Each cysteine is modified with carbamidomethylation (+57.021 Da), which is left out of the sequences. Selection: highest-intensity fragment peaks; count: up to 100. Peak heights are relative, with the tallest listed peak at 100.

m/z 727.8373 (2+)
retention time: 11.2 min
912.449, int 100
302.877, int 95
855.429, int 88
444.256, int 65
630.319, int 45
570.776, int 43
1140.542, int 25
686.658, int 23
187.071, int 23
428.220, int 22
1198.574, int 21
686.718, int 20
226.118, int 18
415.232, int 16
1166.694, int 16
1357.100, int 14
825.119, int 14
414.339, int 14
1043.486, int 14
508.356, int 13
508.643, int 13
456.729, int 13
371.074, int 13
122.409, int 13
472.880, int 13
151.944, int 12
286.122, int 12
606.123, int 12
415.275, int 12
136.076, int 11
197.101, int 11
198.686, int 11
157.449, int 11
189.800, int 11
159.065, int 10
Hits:
1) GEAGPMGPQGEP(+15.99)GVR [70%]
2) another sequence or form [30%]
Peak annotations: b2 at 187.071, int PQ at 226.118, int GPM at 286.122, y8++ at 428.220, y4 at 444.256, y9++ at 456.729, y11++ at 570.776, y6 at 630.319, y8 at 855.429, y9 at 912.449, y10 at 1043.486, y11 at 1140.542

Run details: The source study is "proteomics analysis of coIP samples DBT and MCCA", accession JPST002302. The biological source of the sample is Mus musculus. Sample conditions: genotype: wild type; treatment: IgG control pull-down. For digestion, trypsin was used. MS2 spectra: HCD, acquired on Q Exactive.